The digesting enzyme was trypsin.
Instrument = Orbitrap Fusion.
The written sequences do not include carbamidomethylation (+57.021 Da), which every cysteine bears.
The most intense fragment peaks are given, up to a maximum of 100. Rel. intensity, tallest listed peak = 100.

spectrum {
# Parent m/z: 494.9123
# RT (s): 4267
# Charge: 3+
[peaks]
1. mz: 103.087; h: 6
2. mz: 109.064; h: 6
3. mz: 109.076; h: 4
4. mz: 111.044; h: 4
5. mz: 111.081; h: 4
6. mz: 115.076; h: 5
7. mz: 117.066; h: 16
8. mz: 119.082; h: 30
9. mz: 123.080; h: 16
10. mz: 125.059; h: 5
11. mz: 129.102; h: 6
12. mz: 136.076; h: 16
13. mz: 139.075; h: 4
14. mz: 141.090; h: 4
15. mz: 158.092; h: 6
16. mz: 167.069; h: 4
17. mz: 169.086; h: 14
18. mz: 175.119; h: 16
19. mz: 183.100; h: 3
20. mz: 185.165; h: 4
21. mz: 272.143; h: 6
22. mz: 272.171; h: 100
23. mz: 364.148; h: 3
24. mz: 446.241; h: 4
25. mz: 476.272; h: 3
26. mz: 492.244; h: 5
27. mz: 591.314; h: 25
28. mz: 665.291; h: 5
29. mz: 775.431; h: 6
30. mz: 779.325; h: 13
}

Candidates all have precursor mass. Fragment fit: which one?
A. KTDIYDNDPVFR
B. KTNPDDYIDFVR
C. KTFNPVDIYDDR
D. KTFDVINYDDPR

D
Match counts for b and y ions: 1 for A, 1 for B, 1 for C and 6 for D.

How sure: secure, 99%
Peak annotations:
136.076  immonium Y
158.092  y1-NH3
175.119  y1
272.171  y2
364.148  internal TFD
492.244  b4
591.314  b5
665.291  y5
779.325  y6